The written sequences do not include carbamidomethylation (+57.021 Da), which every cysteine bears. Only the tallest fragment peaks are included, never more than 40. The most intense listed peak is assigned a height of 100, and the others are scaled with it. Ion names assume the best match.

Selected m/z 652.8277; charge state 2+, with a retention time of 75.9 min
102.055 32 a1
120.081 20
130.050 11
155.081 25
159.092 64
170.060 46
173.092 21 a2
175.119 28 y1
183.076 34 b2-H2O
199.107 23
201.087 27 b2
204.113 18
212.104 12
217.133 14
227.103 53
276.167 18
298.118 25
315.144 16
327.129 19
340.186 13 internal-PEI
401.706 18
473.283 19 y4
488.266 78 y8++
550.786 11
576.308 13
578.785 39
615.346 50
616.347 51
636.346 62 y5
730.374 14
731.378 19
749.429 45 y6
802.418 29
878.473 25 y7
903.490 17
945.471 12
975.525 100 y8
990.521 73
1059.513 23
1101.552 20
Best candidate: EAEPEIYNAIR (99%)
PTMs: none
Monoisotopic mass: 1303.6408 Da
Precursor error: +0.0 ppm
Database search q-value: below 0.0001
Stretches of unproven order: E1-A2, N8-I10

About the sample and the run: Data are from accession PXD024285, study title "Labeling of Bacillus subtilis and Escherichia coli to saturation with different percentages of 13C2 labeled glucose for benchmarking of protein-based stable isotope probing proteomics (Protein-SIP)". The study's record names Escherichia coli and Bacillus subtilis subsp. subtilis 6051-HGW. Benchmark for protein-based stable isotope probing: Escherichia coli and Bacillus subtilis pure cultures were grown to saturation labeling with glucose in which 0 to 10% was replaced by single-carbon labeled 13C2 glucose (eight levels, triplicate cultures). Proteomes were measured to test algorithms estimating 13C content of peptides. Recorded for this sample: strain: K12; material: cells; medium: M9 minimal medium with glucose; treatment: glucose-2-13C labeling; dose: 0% 13C2 glucose (natural abundance). Proteolytic enzyme: trypsin. The instrument in this experiment was Q Exactive Plus; ions were fragmented by HCD.